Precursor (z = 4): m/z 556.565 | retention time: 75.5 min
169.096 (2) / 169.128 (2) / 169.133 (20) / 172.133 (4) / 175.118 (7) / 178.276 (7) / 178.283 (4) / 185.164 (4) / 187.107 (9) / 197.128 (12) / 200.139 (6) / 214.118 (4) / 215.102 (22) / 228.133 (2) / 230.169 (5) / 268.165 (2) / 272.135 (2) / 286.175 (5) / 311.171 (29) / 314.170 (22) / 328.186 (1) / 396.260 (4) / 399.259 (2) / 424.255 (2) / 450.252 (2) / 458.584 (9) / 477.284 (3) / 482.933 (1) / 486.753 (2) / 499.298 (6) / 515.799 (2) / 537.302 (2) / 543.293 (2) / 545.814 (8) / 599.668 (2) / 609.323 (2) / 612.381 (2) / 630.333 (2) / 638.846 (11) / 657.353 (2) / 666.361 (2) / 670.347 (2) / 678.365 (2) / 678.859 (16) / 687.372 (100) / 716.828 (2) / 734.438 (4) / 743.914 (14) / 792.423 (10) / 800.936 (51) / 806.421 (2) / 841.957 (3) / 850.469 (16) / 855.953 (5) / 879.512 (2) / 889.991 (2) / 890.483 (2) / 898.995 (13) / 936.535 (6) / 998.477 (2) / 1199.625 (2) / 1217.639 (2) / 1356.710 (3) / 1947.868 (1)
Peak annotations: y1 (175.12) | y4 (499.30) | y5 (612.38) | y8(2+) (477.28) | y9(2+) (545.81) | y11(2+) (638.85) | y12(2+) (687.37) | y12(3+) (458.58) | y13(2+) (743.91) | y14(2+) (800.94) | y15(2+) (850.47) | y16(2+) (899.00) | y16(3+) (599.67) | b2 (215.10) | b3 (314.17) | y2-NH3 (272.14) | y7-NH3 (879.51) | y8-NH3 (936.54) | y9-NH3(2+) (537.30) | y11-NH3(2+) (630.33) | y12-NH3 (1356.71) | y12-H2O(2+) (678.37) | y12-NH3(2+) (678.86) | y14-NH3(2+) (792.42) | y15-NH3(2+) (841.96) | y16-H2O(2+) (889.99) | y16-NH3(2+) (890.48) | a2 (187.11) | a3 (286.18) | int(PV-CO) (169.13) | int(PV) (197.13) | int(NL-CO) (200.14) | int(VN) (214.12) | int(NL) (228.13) | int(LPG) (268.17) | int(PVN) (311.17) | int(DVI) (328.19) | int(IPVN) (424.26)
Likeliest peptide: VDVIPVNLPGEHGQRLPINR
Match probability: 99%
Modifications: none; Formula: C98H163N31O28; Theoretical neutral mass: 2222.2284 Da; Bonds covered: 13 of 19; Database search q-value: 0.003; Neutral mass: 2222.231 Da

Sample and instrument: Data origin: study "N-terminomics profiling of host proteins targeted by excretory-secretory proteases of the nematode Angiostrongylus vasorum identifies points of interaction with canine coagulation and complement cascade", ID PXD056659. The study covers Canis lupus familiaris and Angiostrongylus vasorum. Recorded for this sample: material: serum; health: healthy; tmt channels: Angiostrongylus vasorum ESP-treated and PBS control, 5 dogs each; extract: post-polymer N-terminal peptides (TAILS). For digestion, trypsin was used. Instrument: Orbitrap Fusion Lumos, HCD.